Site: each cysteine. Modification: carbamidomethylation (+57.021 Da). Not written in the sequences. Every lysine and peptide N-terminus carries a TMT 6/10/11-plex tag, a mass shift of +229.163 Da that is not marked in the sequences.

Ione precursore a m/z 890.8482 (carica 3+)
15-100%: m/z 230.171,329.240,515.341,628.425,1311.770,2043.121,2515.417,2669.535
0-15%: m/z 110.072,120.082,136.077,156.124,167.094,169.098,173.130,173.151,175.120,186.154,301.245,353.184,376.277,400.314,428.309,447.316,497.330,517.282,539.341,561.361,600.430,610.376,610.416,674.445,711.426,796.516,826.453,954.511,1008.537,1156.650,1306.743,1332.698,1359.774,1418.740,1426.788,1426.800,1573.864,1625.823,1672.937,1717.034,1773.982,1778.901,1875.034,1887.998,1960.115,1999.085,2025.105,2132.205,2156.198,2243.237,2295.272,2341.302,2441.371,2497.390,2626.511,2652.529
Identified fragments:
- intact tag, 230.171
- y14, 2043.121
- y7, 1311.770
- b3, 515.341
- b1, 329.240
- b4, 628.425
- b2, 428.309
- a1, 301.245
- y4, 711.426
- y1, 376.277
- b4-H2O, 610.416
- y16, 2243.237
- a4, 600.430
- b14, 1960.115
- b3-H2O, 497.330
- y2, 539.341
- y9, 1573.864
- y5, 826.453
- immonium F, 120.082
- b11, 1359.774
- y6, 954.511
- y14-H2O, 2025.105
- y12, 1875.034
- y15, 2156.198
- immonium Y, 136.077
- b17, 2295.272
- int. PA, 169.098
- y3, 610.376
- a2, 400.314
- y8, 1426.800
- y10, 1672.937
- y11, 1773.982
- b6, 796.516
- b16, 2132.205
- b12, 1717.034
Proposed sequence: VVSIPATTVFDKQDTAYK (prob. 0.99)
Modifications: only the fixed ones | Monoisotopic mass: 2669.5249 Da | Mass error: -0.8 ppm | Explained intensity: 60% | Bonds covered: 16 of 17 | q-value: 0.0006 | From protein: Transketolase (tktA, Q0K6Z9) | Neutral mass: 2669.523 Da | Order not fixed by the main ion series: P5-A6

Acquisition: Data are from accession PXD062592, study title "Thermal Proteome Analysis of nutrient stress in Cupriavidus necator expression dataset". The biological material was derived from Cupriavidus necator H16. Sample details: strain: H16; material: cells. The proteins had been digested by trypsin. Note that the instrument was Q Exactive. The peak lists were processed by MaxQuant, which moves fragments of known charge to their 1+ m/z.